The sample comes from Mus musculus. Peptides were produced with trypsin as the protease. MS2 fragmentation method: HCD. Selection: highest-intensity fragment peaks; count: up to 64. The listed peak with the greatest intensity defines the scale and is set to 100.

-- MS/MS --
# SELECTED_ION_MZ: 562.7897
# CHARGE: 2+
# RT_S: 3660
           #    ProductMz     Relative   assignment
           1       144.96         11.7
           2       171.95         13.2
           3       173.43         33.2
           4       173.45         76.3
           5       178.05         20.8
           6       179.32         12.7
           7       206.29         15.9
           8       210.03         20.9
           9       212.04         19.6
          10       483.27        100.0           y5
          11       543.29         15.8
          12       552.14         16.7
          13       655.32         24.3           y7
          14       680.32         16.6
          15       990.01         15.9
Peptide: GEGLIGDPGPGR
Reliability: uncertain, 60%
Precursor neutral mass: 1123.565 Da